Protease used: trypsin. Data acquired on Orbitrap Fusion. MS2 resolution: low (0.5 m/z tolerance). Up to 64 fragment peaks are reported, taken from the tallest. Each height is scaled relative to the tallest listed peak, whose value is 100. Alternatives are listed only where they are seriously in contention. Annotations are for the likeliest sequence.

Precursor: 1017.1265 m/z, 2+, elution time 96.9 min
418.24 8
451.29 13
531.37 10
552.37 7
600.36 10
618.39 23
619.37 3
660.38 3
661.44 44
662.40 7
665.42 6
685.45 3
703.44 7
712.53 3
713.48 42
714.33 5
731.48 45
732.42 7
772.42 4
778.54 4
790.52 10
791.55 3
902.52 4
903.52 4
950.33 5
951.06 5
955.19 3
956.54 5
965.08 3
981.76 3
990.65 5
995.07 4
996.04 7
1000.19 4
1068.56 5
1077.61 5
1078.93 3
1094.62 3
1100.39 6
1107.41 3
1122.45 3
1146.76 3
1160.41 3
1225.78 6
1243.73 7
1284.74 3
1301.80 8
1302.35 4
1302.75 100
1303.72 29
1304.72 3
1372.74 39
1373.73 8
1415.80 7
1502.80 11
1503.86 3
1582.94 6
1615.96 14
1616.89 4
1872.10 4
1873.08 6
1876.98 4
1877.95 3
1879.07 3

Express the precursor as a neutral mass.
2032.238 Da. Working: subtract the proton mass 1.00728 from the m/z, then multiply by 2.

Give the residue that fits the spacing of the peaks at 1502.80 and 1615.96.
Delta = 113.16; match: leucine or isoleucine (L/I) (residue mass 113.08).

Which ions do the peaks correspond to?
* 451.29 = y1
* 661.44 = y3
* 790.52 = y4
* 903.52 = y5
* 990.65 = y6
* 1077.61 = y7
* 1302.75 = y9
* 1415.80 = y10
* 1502.80 = y11
* 1615.96 = y12
* 418.24 = b1
* 531.37 = b2
* 618.39 = b3
* 731.48 = b4
* 956.54 = b6
* 1243.73 = b9
* 1372.74 = b10
* 1582.94 = b12
* 772.42 = y4-H2O
* 1284.74 = y9-H2O
* 600.36 = b3-H2O
* 713.48 = b4-H2O
* 1225.78 = b9-H2O
* 703.44 = a4
* 619.37 = b3 iso1
* 662.40 = y3 iso1
* 714.33 = b4-H2O iso1
* 732.42 = b4 iso1
* 791.55 = y4 iso1
* 1303.72 = y9 iso1
* 1373.73 = b10 iso1
* 1503.86 = y11 iso1
* 1616.89 = y12 iso1

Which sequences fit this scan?
(tmtpro)-ILSIPQSSLEPLK(tmtpro) - 0.99

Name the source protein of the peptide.
Long-chain-fatty-acid--CoA ligase ACSBG2 (ACSBG2, F6YKP9), residues 137 to 149 (not unique: other genes encoding it, 1).

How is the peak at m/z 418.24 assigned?
Peak at m/z 418.24, assigned b1: the first residue (I), charge 1+.

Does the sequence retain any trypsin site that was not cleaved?
No missed cleavages.

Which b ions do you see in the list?
b1, b2, b3, b4, b6, b9, b10 and b12.